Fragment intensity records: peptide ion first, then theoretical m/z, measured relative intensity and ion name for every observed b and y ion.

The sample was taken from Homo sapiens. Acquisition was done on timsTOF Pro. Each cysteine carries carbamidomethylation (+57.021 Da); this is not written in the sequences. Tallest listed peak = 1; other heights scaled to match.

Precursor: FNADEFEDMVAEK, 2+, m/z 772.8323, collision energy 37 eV
262.12 0.33 = b2
276.16 0.32 = y2
333.16 0.36 = b3
347.19 0.21 = y3
446.26 0.25 = y4
448.18 1.00 = b4
577.23 0.34 = b5
577.30 0.22 = y5
692.33 0.03 = y6
724.29 0.35 = b6
821.37 0.85 = y7
968.36 0.12 = b8
968.44 0.44 = y8
1097.48 0.40 = y9
1099.40 0.19 = b9
1198.47 0.03 = b10
1212.51 0.45 = y10
1283.55 0.24 = y11
1397.59 0.12 = y12

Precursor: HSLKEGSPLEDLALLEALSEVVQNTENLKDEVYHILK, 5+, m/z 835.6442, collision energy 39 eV
510.34 0.23 = y4
653.84 0.67 = b12^2
686.39 0.74 = y11^2
689.35 0.70 = b13^2
745.90 0.59 = b14^2
802.44 0.48 = b15^2
858.45 1.00 = y14^2
866.96 0.65 = b16^2
901.51 0.48 = y7
902.48 0.42 = b17^2
922.48 0.51 = y15^2
972.02 0.22 = y16^2
1002.54 0.47 = b19^2
1016.54 0.48 = y8
1021.55 0.79 = y17^2
1129.59 0.95 = y19^2
1186.13 0.36 = y20^2
1221.65 0.22 = y21^2

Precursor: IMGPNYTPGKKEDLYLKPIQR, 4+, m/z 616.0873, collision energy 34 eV
303.18 0.64 = y2
377.75 0.65 = y6^2
513.31 1.00 = y4
515.82 0.56 = y8^2
573.34 0.79 = y9^2
641.41 0.61 = y5
701.91 0.76 = y11^2
754.49 0.44 = y6
794.46 0.62 = y13^2
842.99 0.57 = y14^2
917.56 0.41 = y7
975.05 0.96 = y16^2
1030.64 0.69 = y8
1032.07 0.72 = y17^2
1145.67 0.14 = y9
1274.71 0.35 = y10

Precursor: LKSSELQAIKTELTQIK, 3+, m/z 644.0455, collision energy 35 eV
388.26 0.53 = y3
600.35 1.00 = b11^2
602.39 0.71 = y5
757.94 0.82 = y13^2
801.46 0.47 = y14^2
832.48 0.67 = y7
835.97 0.71 = b15^2
844.98 0.51 = y15^2
857.47 0.30 = b8
909.02 0.62 = y16^2
960.57 0.44 = y8

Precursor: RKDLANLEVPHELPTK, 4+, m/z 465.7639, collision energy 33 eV
345.21 1.00 = y3
400.23 1.00 = b3
411.23 0.61 = y7^2
568.82 0.76 = b10^2
584.35 0.65 = b5
698.39 0.72 = b6
724.40 0.30 = y6
940.52 0.79 = b8

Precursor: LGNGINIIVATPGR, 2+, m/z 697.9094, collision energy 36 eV
285.16 0.84 = b3
329.19 0.60 = y3
430.24 0.13 = y4
501.28 0.50 = y5
569.30 0.55 = b6
600.35 0.49 = y6
682.39 0.29 = b7
713.43 0.64 = y7
795.47 0.42 = b8
826.51 0.37 = y8
940.56 1.00 = y9
1053.64 0.42 = y10
1066.63 0.08 = b11
1110.66 0.40 = y11